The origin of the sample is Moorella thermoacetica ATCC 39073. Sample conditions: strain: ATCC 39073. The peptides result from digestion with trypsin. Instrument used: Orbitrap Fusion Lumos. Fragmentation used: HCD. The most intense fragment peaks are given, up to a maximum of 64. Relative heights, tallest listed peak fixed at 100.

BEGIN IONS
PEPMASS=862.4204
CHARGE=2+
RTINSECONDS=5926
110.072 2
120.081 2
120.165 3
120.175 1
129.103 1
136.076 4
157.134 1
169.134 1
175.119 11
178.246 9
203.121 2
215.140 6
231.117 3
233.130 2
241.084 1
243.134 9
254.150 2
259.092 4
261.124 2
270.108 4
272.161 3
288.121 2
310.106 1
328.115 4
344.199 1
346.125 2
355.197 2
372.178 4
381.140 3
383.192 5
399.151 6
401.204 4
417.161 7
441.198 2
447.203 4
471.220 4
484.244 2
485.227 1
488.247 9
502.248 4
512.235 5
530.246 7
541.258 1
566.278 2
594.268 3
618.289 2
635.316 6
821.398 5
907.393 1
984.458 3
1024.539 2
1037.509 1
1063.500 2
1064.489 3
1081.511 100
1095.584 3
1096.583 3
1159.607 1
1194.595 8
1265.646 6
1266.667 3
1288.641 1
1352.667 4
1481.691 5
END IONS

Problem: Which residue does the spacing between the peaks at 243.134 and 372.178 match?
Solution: The residue matching the gap of 129.044 is glutamate (E), residue mass 129.043.

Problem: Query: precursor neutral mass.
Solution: Take the m/z, subtract 1.00728, multiply what remains by 2, and you get 1722.826 Da.

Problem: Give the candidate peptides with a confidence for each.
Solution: IEESAIPYWFPTDR (very high, 99%)

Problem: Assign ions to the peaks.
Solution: immonium F = 120.08 | immonium Y = 136.08 | y1 = 175.12 | a2 = 215.14 | int PY-CO = 233.13 | int EE-H2O = 241.08 | b2 = 243.13 | int SAI-H2O = 254.15 | int EE = 259.09 | int PY = 261.12 | int ESA-H2O = 270.11 | int SAI = 272.16 | int ESA = 288.12 | int EES-H2O = 328.12 | int EES = 346.13 | b3 = 372.18 | int ESAI = 401.20 | int EESA = 417.16 | b4-H2O = 441.20 | int PYW = 447.20 | y4-NH3 = 471.22 | y4 = 488.25 | a5 = 502.25 | b5-H2O = 512.24 | b5 = 530.25 | y8 2+ = 541.26 | int PYWF = 594.27 | y5-NH3 = 618.29 | y5 = 635.32 | y6 = 821.40 | y7 = 984.46 | y8-H2O = 1063.50 | y8-NH3 = 1064.49 | y8 = 1081.51 | y9 = 1194.60 | y11 = 1352.67